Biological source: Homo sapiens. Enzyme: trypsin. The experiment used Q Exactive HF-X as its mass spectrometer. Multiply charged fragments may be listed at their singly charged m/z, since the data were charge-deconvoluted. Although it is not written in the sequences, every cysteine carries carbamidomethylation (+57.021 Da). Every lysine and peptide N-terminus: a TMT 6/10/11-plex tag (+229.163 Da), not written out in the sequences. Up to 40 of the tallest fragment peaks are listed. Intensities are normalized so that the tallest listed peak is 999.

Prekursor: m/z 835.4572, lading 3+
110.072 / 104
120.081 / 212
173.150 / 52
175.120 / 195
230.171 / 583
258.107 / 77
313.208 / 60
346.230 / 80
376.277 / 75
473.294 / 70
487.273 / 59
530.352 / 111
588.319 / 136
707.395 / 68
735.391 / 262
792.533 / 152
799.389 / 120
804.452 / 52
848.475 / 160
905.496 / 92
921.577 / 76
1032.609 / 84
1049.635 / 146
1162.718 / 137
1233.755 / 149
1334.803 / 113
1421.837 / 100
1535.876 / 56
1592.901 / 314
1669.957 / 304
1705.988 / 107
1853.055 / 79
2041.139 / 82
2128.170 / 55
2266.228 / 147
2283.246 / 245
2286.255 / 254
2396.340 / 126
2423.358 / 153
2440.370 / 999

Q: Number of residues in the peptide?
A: 18 residues in total.

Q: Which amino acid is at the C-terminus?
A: Arginine, written R.

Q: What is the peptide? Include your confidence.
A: M(ox)SSTFIGNSTAIQELFKR (0.99)

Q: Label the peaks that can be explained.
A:
mz,ion
230.171,intact tag
1592.901,y12
735.391,b5-64
120.081,imm. F
175.120,y1
848.475,b6-64
792.533,y4
1233.755,y8
1049.635,y6
1162.718,y7
588.319,b4-64
799.389,b5
1334.803,y9
1705.988,y13
1421.837,y10
905.496,b7-64
1032.609,y6-17
2041.139,y16
1853.055,y14
921.577,y5
487.273,b3-64
1535.876,y11
2128.170,y17

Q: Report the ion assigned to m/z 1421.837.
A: m/z 1421.837 is assigned as y10, that is, the last 10 residues (STAIQELFKR), charge 1+.

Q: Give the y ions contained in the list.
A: y1, y4, y5, y6, y7, y8, y9, y10, y11, y12, y13, y14, y16 and y17.

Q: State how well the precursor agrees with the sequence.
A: The error is -0.5 ppm relative to the theoretical m/z of 835.4576.

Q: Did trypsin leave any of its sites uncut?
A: 1, located after K17.